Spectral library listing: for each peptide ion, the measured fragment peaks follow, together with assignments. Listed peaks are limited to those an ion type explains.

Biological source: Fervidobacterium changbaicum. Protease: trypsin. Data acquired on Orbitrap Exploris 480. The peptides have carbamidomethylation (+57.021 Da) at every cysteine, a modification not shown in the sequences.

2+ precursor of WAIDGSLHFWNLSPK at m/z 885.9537
120.081 ... 140 immonium F / 129.102 ... 150 y1-H2O / 130.085 ... 41 y1-NH3 / 147.113 ... 208 y1 / 159.091 ... 320 immonium W / 201.124 ... 54 int. SL / 226.155 ... 149 y2-H2O / 230.129 ... 327 a2 /
244.165 ... 999 y2 / 258.123 ... 682 b2 / 300.154 ... 53 int. AID / 331.196 ... 323 y3 / 371.208 ... 51 b3 / 486.233 ... 57 b4 / 514.768 ... 69 y8²⁺ / 558.320 ... 128 y5 /
585.256 ... 47 int. HFWN / 643.340 ... 89 y11²⁺ / 700.850 ... 72 y12²⁺ / 744.403 ... 234 y6 / 748.881 ... 76 y13-NH3²⁺ / 757.384 ... 129 y13²⁺ / 783.907 ... 47 y14-H2O²⁺ / 792.909 ... 87 y14²⁺ /
793.414 ... 123 y14²⁺ M+1 / 852.439 ... 62 a8 / 877.431 ... 173 precursor-NH3²⁺ / 880.436 ... 147 b8 / 891.463 ... 309 y7 / 999.506 ... 88 a9 / 1009.494 ... 51 b9-H2O / 1027.498 ... 100 b9 /
1028.526 ... 368 y8 / 1228.636 ... 65 y10 / 1268.629 ... 55 y11-NH3 / 1285.680 ... 208 y11 / 1327.612 ... 84 b11 / 1400.694 ... 290 y12 / 1440.694 ... 103 b12 / 1509.717 ... 99 b13-H2O /
1513.774 ... 139 y13 / 1527.750 ... 101 b13
Conf.: 99%

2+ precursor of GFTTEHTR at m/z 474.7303
120.081 ... 598 immonium F / 158.092 ... 20 y1-NH3 / 175.120 ... 198 y1 / 177.102 ... 999 a2 / 185.092 ... 75 int. TT-H2O / 203.104 ... 44 int. TT / 205.097 ... 253 b2 / 221.105 ... 23 int. HT-H2O /
221.129 ... 22 int. FT-CO / 231.099 ... 32 int. TE / 239.116 ... 23 int. HT / 249.099 ... 28 int. EH-H2O / 249.126 ... 20 int. FT / 262.634 ... 20 y4-H2O²⁺ / 267.110 ... 22 int. EH / 276.166 ... 131 y2 /
288.135 ... 59 b3-H2O / 306.146 ... 48 b3 / 313.158 ... 29 y5-H2O²⁺ / 322.164 ... 79 y5²⁺ / 363.680 ... 118 y6-H2O²⁺ / 372.686 ... 174 y6²⁺ / 396.202 ... 34 y3-NH3 / 413.225 ... 325 y3 /
437.215 ... 23 y7-H2O²⁺ / 446.224 ... 28 y7²⁺ / 465.724 ... 49 precursor-H2O²⁺ / 469.207 ... 23 int. TTEH / 524.263 ... 39 y4-H2O / 542.268 ... 292 y4 / 643.315 ... 500 y5 / 726.349 ... 57 y6-H2O /
727.339 ... 61 y6-NH3 / 744.363 ... 658 y6
Conf.: 99%

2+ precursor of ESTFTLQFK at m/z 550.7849
120.081 ... 999 immonium F / 129.102 ... 134 y1-H2O / 130.086 ... 85 y1-NH3 / 147.113 ... 215 y1 / 187.143 ... 64 int. TL-CO / 189.086 ... 192 a2 / 199.072 ... 179 b2-H2O / 215.138 ... 69 int. TL /
217.081 ... 92 b2 / 221.128 ... 273 int. TF-CO / 231.114 ... 76 int. TF-H2O / 242.149 ... 89 int. LQ / 249.124 ... 116 int. TF / 276.171 ... 39 y2-H2O / 294.181 ... 451 y2 / 300.119 ... 135 b3-H2O /
343.197 ... 110 int. TLQ / 350.172 ... 47 int. TFT / 392.223 ... 35 y6²⁺ / 404.228 ... 141 y3-H2O / 405.214 ... 219 y3-NH3 / 422.241 ... 155 y3 / 433.745 ... 77 y7-H2O²⁺ / 490.266 ... 58 int. FTLQ /
535.323 ... 290 y4 / 548.235 ... 37 b5-H2O / 618.355 ... 37 y5-H2O / 636.371 ... 682 y5 / 765.431 ... 42 y6-H2O / 783.441 ... 348 y6 / 884.493 ... 159 y7 / 971.520 ... 48 y8
Conf.: 99%

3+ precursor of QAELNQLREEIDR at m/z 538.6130
175.119 ... 594 y1 / 183.075 ... 196 b2-NH3 / 403.232 ... 191 y3 / 520.768 ... 165 y8-H2O²⁺ / 529.781 ... 217 y8²⁺ / 532.610 ... 999 precursor-H2O³⁺ / 586.807 ... 670 y9²⁺ / 643.346 ... 681 y10²⁺ /
661.304 ... 173 y5 / 699.354 ... 190 y11-NH3²⁺ / 707.865 ... 483 y11²⁺ / 708.367 ... 516 y11²⁺ M+1 / 743.380 ... 321 y12²⁺
Conf.: 99%

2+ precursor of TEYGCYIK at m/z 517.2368
129.102 ... 153 y1-H2O / 130.086 ... 85 y1-NH3 / 133.043 ... 70 immonium C(cam) / 136.076 ... 378 immonium Y / 147.113 ... 201 y1 / 203.103 ... 999 a2 / 213.088 ... 31 b2-H2O / 218.060 ... 70 int. GC /
221.093 ... 18 int. YG / 231.098 ... 429 b2 / 242.188 ... 25 y2-H2O / 249.161 ... 47 int. YI-CO / 260.197 ... 103 y2 / 277.156 ... 23 int. YI / 296.108 ... 39 int. CY-CO / 324.101 ... 43 int. CY /
376.152 ... 46 b3-H2O / 381.122 ... 329 int. YGC / 423.261 ... 105 y3 / 437.187 ... 16 int. CYI / 494.208 ... 31 int. GCYI / 544.183 ... 67 int. YGCY / 583.292 ... 64 y4 / 640.312 ... 316 y5 /
803.375 ... 592 y6 / 932.421 ... 71 y7
Conf.: 99%